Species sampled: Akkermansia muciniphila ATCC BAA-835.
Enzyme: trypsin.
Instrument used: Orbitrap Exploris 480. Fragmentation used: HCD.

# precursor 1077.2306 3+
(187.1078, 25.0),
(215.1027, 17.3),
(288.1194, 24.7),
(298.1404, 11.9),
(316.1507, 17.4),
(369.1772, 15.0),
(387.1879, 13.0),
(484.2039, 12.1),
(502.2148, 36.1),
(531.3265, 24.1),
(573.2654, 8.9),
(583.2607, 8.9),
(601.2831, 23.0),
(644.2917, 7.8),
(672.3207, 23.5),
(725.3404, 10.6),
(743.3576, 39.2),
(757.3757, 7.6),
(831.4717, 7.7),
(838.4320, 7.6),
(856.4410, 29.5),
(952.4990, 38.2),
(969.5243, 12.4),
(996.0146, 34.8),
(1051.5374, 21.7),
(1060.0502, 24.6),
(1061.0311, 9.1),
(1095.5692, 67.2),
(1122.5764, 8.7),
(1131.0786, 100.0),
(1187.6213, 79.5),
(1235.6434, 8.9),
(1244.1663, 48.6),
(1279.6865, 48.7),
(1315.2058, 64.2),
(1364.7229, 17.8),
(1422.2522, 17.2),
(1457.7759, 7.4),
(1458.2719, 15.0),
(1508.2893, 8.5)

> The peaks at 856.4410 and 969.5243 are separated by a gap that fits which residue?
The observed gap, 113.0833, agrees with the residue mass of leucine or isoleucine (L/I), 113.0841.

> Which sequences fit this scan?
DVTADVAALLAAQSPSVQKEFEQGKDVGSIR
Assignment confidence: almost certain
Also possible: none

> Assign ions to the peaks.
y5 = 531.3265, y8 = 831.4717, y11 = 1235.6434, y17^2 = 952.4990, y18^2 = 996.0146, y19^2 = 1060.0502, y20^2 = 1095.5692, y21^2 = 1131.0786, y22^2 = 1187.6213, y23^2 = 1244.1663, y24^2 = 1279.6865, y25^2 = 1315.2058, y26^2 = 1364.7229, y27^2 = 1422.2522, y28^2 = 1457.7759, y29^2 = 1508.2893, b2 = 215.1027, b3 = 316.1507, b4 = 387.1879, b5 = 502.2148, b6 = 601.2831, b7 = 672.3207, b8 = 743.3576, b9 = 856.4410, b10 = 969.5243, y19-NH3^2 = 1051.5374, y21-NH3^2 = 1122.5764, b3-H2O = 298.1404, b4-H2O = 369.1772, b5-H2O = 484.2039, b8-H2O = 725.3404, b9-H2O = 838.4320, a2 = 187.1078, int. TAD = 288.1194, y28^2+i = 1458.2719

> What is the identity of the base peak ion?
m/z: 1131.0786 | Ion: y21^2 | Description: the last 21 residues (AAQSPSVQKEFEQGKDVGSIR), charge 2+

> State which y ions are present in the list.
y5, y8, y11, y17, y18, y19, y20, y21, y22, y23, y24, y25, y26, y27, y28 and y29.